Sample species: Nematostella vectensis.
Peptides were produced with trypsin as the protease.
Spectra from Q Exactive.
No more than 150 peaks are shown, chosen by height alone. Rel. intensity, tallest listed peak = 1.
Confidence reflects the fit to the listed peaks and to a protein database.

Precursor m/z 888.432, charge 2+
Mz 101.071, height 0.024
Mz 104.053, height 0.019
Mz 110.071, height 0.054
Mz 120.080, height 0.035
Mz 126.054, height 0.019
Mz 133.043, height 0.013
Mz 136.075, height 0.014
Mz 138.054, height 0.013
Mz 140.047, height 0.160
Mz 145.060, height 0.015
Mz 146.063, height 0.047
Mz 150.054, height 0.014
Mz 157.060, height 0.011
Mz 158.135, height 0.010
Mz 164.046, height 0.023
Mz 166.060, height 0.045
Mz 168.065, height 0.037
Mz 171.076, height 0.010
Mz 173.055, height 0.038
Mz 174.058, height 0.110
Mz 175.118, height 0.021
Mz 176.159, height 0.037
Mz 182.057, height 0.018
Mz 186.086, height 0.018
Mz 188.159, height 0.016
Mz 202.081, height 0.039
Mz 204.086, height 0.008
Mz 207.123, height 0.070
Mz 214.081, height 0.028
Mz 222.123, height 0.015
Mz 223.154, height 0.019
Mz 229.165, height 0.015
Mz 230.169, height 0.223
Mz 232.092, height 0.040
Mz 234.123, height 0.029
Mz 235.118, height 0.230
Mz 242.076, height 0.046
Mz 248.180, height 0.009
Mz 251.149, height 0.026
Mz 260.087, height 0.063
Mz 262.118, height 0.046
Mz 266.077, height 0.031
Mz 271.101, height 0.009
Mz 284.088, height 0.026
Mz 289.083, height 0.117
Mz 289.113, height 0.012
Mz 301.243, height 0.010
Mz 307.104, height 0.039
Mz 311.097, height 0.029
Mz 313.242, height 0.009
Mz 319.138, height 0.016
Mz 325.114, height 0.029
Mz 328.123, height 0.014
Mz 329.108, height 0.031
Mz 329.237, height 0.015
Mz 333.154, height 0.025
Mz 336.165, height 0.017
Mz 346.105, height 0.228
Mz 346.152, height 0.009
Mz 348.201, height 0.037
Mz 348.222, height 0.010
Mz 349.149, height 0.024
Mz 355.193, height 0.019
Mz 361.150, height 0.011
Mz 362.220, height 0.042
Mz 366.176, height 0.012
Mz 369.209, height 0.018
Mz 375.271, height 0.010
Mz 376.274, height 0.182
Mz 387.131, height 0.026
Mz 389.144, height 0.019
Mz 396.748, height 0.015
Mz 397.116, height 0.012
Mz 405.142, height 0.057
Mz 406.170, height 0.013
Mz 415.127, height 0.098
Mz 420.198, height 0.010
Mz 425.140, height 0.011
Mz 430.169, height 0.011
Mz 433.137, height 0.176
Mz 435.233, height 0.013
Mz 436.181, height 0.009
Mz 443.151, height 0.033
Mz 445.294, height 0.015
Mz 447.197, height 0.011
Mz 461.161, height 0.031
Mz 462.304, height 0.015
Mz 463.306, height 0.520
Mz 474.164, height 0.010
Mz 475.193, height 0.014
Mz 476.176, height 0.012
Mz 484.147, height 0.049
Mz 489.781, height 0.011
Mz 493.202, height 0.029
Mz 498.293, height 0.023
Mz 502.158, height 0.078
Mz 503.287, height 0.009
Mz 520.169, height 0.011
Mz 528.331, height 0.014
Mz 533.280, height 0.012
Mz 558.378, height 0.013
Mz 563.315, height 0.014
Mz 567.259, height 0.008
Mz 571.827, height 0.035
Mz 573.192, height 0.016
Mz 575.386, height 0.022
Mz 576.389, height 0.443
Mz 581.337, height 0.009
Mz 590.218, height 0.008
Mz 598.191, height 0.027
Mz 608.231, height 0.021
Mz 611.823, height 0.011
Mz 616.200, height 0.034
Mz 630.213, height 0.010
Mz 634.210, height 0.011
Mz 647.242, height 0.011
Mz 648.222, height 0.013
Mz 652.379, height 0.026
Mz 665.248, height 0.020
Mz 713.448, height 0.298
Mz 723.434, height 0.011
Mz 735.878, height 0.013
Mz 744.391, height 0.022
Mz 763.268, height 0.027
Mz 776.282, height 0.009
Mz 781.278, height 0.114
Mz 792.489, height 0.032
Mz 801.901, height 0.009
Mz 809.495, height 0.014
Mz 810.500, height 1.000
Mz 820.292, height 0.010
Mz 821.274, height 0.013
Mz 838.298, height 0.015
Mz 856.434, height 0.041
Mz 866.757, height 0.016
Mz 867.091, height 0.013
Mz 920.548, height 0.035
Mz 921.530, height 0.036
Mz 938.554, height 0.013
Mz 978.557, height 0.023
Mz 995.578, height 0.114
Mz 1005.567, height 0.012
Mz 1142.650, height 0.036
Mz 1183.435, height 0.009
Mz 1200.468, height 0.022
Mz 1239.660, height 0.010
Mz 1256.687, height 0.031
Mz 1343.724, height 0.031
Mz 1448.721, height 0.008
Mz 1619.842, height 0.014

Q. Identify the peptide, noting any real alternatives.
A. {"(+42.01)-MDGSSNFGQPHLSK(+229.16)": "99%"}

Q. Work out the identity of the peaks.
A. y1 (376.274) | y2 (463.306) | y3 (576.389) | y4 (713.448) | y5 (810.500) | y6 (938.554) | y7 (995.578) | y7^2+ (498.293) | y8 (1142.650) | y8^2+ (571.827) | y9 (1256.687) | y10 (1343.724) | y12^2+ (744.391) | y13^2+ (801.901) | b1 (174.058) | b2 (289.083) | b3 (346.105) | b4 (433.137) | b5 (520.169) | b6 (634.210) | b7 (781.278) | b8 (838.298) | b11 (1200.468) | y2-H2O (445.294) | y3-H2O (558.378) | y5-H2O (792.489) | y6-H2O (920.548) | y6-NH3 (921.530) | y7-NH3 (978.557) | y7-NH3^2+ (489.781) | y8-NH3^2+ (563.315) | y9-NH3 (1239.660) | y12-NH3^2+ (735.878) | b4-H2O (415.127) | b5-H2O (502.158) | b6-H2O (616.200) | b7-H2O (763.268) | b8-H2O (820.292) | b8-NH3 (821.274) | b11-NH3 (1183.435) | a1 (146.063) | a4 (405.142) | int(GS) (145.060) | int(DG) (173.055) | int(GQ) (186.086) | int(SN) (202.081) | int(PH-CO) (207.123) | int(GSS-H2O) (214.081) | int(HL-CO) (223.154) | int(GSS) (232.092) | int(NF-CO) (234.123) | int(PH) (235.118) | int(DGS-H2O) (242.076) | int(HL) (251.149) | int(DGS) (260.087) | int(NF) (262.118) | int(SSN-H2O) (271.101) | int(SSN) (289.113) | int(NFG) (319.138) | int(FGQ) (333.154) | int(PHL) (348.201) | int(SNF) (349.149) | int(SNFG) (406.170) | int(GQPH) (420.198) | int(PHLS) (435.233) | int(SSNF) (436.181) | int(NFGQ) (447.197) | immonium Q (101.071) | immonium M (104.053) | immonium H (110.071) | immonium F (120.080) | intact tag (230.169)

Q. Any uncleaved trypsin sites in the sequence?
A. There are none.

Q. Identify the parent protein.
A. protein-synthesizing GTPase (NEMVEDRAFT_v1g187927, A7SBR9), residues 1 to 14.

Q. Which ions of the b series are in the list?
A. b1, b2, b3, b4, b5, b6, b7, b8 and b11.

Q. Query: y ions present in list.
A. y1, y2, y3, y4, y5, y6, y7, y8, y9, y10, y12 and y13.